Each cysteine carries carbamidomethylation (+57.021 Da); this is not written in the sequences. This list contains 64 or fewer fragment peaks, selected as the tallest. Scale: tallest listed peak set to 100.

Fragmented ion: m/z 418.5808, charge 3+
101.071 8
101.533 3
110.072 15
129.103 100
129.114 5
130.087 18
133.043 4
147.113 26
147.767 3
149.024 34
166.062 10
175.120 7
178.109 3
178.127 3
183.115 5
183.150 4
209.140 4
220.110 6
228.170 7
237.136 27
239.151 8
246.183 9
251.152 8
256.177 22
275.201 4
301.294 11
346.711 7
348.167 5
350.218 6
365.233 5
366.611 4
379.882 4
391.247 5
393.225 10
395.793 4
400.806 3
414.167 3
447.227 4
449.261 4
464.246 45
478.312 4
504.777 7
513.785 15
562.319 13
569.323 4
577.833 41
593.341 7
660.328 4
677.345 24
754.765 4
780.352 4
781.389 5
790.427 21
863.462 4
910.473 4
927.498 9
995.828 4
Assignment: VKVHLDSTQVK (99%)
Modifications: none
Formula: C55H96N16O17
Bonds covered: 8 of 10
Organism: Homo sapiens
Measured neutral mass: 1252.721 Da
Residues whose order the peaks leave open: S7-Q9
Fragment assignments:
y1	147.113
y2	246.183
y5	562.319
y6	677.345
y7	790.427
y8	927.498
y8^2	464.246
y9^2	513.785
y10^2	577.833
b2	228.170
b6^2	346.711
b9^2	504.777
y1-H2O	129.103
y1-NH3	130.087
y6-NH3	660.328
y8-NH3	910.473
y10-NH3^2	569.323
b8-NH3	863.462
int VH-CO	209.140
int VH	237.136
int HL	251.152
int VHL	350.218
int KVH	365.233
int KVHL	478.312
Q immonium	101.071
H immonium	110.072

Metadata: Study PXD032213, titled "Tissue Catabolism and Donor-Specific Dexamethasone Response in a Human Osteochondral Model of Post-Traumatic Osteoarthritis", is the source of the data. The biological source of the sample is Homo sapiens. Experimental condition: material: articular cartilage; clinical group: normal (Collins grade 0-1); treatment: no treatment; time: 21 days culture; medium: low-glucose phenol red-free DMEM. The protein sample was treated with trypsin for digestion. The fragmentation method was HCD, and the measurements were made on Q Exactive HF-X.